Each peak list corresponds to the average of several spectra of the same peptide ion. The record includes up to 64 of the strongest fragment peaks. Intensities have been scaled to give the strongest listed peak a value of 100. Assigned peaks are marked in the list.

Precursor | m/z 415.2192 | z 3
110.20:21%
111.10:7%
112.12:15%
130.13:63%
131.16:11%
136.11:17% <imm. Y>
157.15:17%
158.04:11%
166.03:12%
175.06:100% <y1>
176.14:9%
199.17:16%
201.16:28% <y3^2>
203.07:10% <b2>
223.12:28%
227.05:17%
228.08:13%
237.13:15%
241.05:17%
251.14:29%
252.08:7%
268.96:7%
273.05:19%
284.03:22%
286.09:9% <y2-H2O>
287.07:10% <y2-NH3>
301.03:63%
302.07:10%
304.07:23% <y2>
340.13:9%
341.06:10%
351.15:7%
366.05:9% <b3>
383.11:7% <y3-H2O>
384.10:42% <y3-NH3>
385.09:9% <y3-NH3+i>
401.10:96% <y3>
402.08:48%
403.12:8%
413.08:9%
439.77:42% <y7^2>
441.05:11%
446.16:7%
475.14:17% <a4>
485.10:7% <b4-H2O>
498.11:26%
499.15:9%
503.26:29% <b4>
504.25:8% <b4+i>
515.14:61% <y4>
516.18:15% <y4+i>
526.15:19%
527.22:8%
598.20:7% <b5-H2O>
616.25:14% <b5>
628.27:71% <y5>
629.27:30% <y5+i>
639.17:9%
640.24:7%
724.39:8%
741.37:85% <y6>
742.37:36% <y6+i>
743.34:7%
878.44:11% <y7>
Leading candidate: TTYHLINPER (0.99)
Mods: none
Explained intensity: 56%
Backbone bonds with an ion: 8 of 9

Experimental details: Biological source: Zea mays. How were the ions fragmented? By HCD. The fragment scans are low resolution (about ±0.5 m/z).